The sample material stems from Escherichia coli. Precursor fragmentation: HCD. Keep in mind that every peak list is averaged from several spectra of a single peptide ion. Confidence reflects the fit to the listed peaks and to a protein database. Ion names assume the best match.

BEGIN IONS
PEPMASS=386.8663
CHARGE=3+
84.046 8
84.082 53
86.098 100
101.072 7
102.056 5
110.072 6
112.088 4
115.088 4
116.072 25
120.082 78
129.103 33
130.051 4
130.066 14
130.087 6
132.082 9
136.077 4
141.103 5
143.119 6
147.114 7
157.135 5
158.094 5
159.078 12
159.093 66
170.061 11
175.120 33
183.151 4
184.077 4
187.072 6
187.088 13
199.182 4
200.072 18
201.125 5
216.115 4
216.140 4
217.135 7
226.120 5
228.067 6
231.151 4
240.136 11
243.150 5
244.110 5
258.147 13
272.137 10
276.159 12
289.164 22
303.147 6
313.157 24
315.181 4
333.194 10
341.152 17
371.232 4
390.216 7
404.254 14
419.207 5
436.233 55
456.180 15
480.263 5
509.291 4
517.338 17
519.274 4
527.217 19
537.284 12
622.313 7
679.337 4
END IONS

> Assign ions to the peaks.
84.08 = immonium K-NH3; 112.09 = immonium R-NH3; 120.08 = immonium F; 158.09 = y1-NH3; 159.09 = immonium W; 175.12 = y1; 272.14 = y2-NH3; 289.16 = y2; 303.15 = y4-NH3 2+; 315.18 = b3-H2O; 333.19 = b3; 419.21 = y3-NH3; 436.23 = y3; 480.26 = b4; 509.29 = a5; 519.27 = b5-H2O; 537.28 = b5; 622.31 = y4; 679.34 = y5

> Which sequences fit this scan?
  KGFFGWFNR (99%)

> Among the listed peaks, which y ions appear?
y1, y2, y3, y4 and y5.

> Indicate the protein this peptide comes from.
Multidrug efflux pump subunit AcrB (acrB, P31224), residues 510 to 518.